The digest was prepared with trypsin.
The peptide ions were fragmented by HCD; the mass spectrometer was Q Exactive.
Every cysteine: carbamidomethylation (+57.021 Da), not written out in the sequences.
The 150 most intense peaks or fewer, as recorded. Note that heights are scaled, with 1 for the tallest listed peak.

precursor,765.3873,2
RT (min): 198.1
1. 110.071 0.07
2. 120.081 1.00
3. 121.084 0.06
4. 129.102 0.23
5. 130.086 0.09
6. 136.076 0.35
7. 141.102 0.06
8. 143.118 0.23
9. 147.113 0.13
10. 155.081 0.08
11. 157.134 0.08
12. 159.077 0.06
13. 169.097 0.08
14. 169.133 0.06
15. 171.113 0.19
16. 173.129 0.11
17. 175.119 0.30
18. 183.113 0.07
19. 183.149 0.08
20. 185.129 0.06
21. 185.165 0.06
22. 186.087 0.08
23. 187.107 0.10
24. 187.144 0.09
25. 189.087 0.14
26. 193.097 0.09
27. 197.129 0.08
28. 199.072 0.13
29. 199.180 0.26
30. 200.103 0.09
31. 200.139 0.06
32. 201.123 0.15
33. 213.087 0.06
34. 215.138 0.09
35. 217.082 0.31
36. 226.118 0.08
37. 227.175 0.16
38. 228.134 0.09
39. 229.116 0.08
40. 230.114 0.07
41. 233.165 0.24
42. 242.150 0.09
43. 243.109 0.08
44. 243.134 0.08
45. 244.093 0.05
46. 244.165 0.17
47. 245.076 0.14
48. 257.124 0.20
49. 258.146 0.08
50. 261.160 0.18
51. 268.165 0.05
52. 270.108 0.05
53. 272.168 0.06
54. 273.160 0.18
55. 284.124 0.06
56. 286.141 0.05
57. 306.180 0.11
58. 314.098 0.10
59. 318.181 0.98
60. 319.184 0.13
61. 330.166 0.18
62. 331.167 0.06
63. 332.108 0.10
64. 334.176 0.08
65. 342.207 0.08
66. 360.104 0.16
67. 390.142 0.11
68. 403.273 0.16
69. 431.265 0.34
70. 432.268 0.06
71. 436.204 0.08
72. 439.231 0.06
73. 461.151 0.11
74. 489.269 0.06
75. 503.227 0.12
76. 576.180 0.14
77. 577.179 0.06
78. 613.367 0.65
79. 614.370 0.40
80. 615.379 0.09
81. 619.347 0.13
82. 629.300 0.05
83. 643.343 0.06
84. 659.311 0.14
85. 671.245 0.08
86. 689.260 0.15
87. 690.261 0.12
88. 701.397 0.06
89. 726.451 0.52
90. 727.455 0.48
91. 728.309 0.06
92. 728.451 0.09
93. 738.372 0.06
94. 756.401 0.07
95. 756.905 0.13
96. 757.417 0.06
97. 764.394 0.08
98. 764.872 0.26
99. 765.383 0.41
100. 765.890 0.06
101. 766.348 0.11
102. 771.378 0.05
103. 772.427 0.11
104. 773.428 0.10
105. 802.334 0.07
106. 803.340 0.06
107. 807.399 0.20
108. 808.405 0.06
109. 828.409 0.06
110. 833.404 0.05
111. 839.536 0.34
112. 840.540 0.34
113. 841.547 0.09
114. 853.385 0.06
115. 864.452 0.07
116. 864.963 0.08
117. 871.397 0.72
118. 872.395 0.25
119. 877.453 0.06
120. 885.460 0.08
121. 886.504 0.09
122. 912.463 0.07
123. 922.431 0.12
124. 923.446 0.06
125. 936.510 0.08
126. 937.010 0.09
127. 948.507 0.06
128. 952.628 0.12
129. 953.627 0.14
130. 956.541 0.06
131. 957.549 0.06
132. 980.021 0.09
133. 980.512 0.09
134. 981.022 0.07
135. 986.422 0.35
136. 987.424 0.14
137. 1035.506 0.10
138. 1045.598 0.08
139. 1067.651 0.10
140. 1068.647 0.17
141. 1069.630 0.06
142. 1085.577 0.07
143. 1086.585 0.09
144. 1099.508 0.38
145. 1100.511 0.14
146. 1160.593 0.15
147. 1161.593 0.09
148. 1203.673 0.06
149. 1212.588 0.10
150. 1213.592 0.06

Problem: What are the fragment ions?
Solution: Imm-H = 110.071, Imm-F = 120.081, Imm-F isotope = 121.084, a2 = 143.118, b2 = 171.113, y2 = 243.109, internal PDG = 270.108, b3 = 318.181, b3 isotope = 319.184, y3 = 390.142, a4 = 403.273, b4 = 431.265, b4 isotope = 432.268, y8^2 = 436.204, y4-CH4SO = 439.231, internal FIID = 489.269, y4 = 503.227, internal PDGVIM[Oxidation] = 629.300, y6 = 659.311, prec^2 = 765.383, prec^2 isotope = 765.890, y8-CH4SO = 807.399, y8-CH4SO isotope = 808.405, y8-H2O = 853.385, y8 = 871.397, y8 isotope = 872.395, y9-CH4SO = 922.431, y9 = 986.422, y9 isotope = 987.424, y10-CH4SO = 1035.506, y10 = 1099.508, y10 isotope = 1100.511, y11 = 1212.588, y11 isotope = 1213.592

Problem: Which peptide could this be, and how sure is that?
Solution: GLFIIDPDGVIM[Oxidation]HS
Certainty: very high

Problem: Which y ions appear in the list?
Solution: y2, y3, y4, y6, y8, y9, y10 and y11.

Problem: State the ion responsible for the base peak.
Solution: m/z: 120.081 | Ion: Imm-F | Description: the immonium ion of phenylalanine

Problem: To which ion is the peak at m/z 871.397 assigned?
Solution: That's y8 at m/z 871.397, in other words the last 8 residues (PDGVIMHS), charge 1+.

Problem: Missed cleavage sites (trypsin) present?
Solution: There are none.